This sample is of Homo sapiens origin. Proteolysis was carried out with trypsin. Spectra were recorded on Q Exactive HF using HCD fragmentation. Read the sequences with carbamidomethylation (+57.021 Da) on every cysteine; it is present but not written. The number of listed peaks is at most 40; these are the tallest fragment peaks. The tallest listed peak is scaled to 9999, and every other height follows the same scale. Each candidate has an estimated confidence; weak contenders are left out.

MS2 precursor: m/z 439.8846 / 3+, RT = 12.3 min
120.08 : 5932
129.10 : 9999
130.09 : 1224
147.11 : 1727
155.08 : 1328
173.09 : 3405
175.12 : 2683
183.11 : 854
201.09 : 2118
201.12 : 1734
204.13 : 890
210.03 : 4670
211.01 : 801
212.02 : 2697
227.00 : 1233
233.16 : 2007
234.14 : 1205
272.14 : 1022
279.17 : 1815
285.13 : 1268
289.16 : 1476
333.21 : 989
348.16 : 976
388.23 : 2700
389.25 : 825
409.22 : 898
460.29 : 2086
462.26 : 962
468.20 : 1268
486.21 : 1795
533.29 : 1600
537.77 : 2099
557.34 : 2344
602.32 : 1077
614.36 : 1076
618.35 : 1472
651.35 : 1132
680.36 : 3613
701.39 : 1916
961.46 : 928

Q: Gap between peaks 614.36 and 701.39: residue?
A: Between the peaks lies a gap of 87.03, matching serine (S), for which the residue mass is 87.03.

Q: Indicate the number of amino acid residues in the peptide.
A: Number of residues: 12.

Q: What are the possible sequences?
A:
#1 HFNSMSGPATLR, probability 0.99

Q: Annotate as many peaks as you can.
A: {"F immonium": 120.08, "y1": 175.12, "y5²⁺": 279.17, "b2": 285.13, "y3": 389.25, "y4": 460.29, "b4-H2O": 468.20, "b4": 486.21, "y5": 557.34, "y6": 614.36, "y7": 701.39}